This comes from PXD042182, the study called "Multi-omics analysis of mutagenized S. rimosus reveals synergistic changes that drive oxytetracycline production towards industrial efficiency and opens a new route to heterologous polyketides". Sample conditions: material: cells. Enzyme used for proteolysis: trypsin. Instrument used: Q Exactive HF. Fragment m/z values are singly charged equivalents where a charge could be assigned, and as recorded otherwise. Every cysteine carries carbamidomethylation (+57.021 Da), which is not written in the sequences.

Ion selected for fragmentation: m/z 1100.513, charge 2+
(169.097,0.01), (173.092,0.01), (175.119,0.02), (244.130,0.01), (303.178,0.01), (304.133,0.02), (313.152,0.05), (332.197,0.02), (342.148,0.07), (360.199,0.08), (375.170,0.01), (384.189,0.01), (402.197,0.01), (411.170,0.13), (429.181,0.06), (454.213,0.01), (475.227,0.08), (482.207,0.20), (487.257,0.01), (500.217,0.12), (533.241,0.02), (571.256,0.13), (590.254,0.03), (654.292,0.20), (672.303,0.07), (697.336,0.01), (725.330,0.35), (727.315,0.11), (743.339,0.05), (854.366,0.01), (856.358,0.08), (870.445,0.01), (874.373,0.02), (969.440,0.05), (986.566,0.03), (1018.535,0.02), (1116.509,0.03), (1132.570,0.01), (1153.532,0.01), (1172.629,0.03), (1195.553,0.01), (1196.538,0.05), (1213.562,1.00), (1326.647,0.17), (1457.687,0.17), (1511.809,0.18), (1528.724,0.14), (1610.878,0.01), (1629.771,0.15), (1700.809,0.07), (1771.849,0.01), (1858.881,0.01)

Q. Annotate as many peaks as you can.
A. y10 1213.562; b8-H2O 725.330; b7-H2O 654.292; b5-H2O 482.207; y12 1457.687; y11 1326.647; y14 1629.771; y13 1528.724; b6 571.256; b4-H2O 411.170; b5 500.217; y6 727.315; y3 360.199; y7 856.358; y4 475.227; y15 1700.809; b3 342.148; b7 672.303; b4 429.181; y8 969.440; b8 743.339; y10-NH3 1196.538; y9 1116.509; y5 590.254; b9 874.373; y1 175.119; int TAM 304.133; y16 1771.849; int AAT 244.130; int PFLE 487.257; y10-H2O 1195.553; int ATAM 375.170; int AT 173.092; y17 1858.881

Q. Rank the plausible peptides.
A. {"(-17.03)-QMVSAATAMIPFLEHDDANR": "99%"}

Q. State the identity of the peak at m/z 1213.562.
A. m/z 1213.562 is identified as y10, representing the last 10 residues (PFLEHDDANR), charge 1+.